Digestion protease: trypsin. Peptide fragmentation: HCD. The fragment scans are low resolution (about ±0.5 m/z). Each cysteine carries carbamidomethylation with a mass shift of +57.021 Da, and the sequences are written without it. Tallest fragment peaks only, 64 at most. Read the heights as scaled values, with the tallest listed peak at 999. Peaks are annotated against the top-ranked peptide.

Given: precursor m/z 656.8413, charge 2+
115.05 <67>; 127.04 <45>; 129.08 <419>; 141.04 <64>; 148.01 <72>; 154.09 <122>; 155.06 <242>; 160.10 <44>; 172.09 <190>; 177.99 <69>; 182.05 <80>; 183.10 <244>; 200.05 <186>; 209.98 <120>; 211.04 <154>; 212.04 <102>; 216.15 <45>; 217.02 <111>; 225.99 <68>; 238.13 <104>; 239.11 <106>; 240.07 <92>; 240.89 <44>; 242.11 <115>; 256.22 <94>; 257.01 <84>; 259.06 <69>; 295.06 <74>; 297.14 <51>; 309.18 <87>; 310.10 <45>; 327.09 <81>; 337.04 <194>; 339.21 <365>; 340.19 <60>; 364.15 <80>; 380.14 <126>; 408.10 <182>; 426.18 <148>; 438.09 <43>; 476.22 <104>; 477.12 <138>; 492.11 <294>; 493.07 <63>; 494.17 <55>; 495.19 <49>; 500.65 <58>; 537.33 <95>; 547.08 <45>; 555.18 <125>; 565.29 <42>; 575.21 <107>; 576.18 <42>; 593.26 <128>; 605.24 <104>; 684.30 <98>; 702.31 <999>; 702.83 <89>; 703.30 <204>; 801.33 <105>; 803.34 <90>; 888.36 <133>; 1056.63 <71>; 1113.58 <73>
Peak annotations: 148.01 = y(1) +E | 364.15 = y(3) +SE | 492.11 = y(4) +K | 605.24 = y(5) +L | 702.31 = y(6) +P | 801.33 = y(7) +V | 888.36 = y(8) +S | 1113.58 = y(11) +GPA | 200.05 = b(2) +QA | 257.01 = b(3) +G | 259.06 = y(2)-H2O | 684.30 = y(6)-H2O | 182.05 = b(2)-H2O | 183.10 = b(2)-NH3 | 239.11 = b(3)-H2O | 337.04 = b(4)-NH3 | 408.10 = b(5)-NH3 | 593.26 = b(7)-H2O | 803.34 = b(9)-H2O | 172.09 = a(2) | 493.07 = y(4) isotope
Sequence: QAGPASVPLKSEE [very high, 99%]
Chemical formula: C56H93N15O21
Monoisotopic mass: 1311.6670 Da
Precursor mass error: +0.8 ppm
Intensity explained: 45%
Backbone bonds with an ion: 9 of 12
Precursor neutral mass: 1311.668 Da
Order taken from the database: Q1-A2, P4-A5, S11-E12